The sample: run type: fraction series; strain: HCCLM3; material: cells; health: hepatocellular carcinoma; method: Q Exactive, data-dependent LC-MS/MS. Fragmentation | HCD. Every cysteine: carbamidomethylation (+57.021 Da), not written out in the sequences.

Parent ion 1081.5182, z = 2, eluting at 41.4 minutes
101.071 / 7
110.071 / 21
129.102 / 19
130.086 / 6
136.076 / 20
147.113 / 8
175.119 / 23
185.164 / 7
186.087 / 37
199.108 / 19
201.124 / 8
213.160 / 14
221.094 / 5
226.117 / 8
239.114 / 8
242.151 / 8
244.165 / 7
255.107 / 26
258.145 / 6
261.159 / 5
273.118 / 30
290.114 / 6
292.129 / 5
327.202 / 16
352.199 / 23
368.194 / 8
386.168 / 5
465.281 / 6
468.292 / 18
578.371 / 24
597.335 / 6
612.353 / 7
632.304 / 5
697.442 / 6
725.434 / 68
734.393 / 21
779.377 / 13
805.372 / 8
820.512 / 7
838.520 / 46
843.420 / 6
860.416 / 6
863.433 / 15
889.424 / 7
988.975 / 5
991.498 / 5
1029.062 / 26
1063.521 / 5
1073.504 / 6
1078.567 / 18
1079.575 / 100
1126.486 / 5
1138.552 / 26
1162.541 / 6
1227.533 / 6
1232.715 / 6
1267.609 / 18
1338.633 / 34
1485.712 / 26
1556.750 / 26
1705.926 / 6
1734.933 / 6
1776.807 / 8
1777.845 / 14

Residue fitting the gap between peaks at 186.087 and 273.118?
The separation is 87.031, consistent with serine (S) at residue mass 87.032.

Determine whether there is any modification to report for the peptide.
None to report.

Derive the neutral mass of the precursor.
2161.022 Da. Working: subtract the proton mass 1.00728 from the m/z, then multiply by 2.

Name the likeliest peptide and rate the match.
#1 GQSLGYAFAEFQEHEHALK 0.99

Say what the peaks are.
101.071 → imm. Q
110.071 → imm. H
129.102 → y1-H2O
130.086 → y1-NH3
136.076 → imm. Y
147.113 → y1
186.087 → b2
255.107 → b3-H2O
258.145 → internal SLG
273.118 → b3
292.129 → internal GYA
368.194 → b4-H2O
468.292 → y4
597.335 → y5
734.393 → y6
860.416 → y14++
863.433 → y7
988.975 → y17++
991.498 → y8
1138.552 → y9
1267.609 → y10
1338.633 → y11
1485.712 → y12
1556.750 → y13
1776.807 → y15

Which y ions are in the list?
y1, y4, y5, y6, y7, y8, y9, y10, y11, y12, y13, y14, y15 and y17.

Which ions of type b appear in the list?
b2 and b3.

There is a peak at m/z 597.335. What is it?
That peak, m/z 597.335, is y5: the last 5 residues (EHALK), charge 1+.

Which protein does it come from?
RNA-binding protein 28 (RBM28, Q9NW13), residues 537 to 555.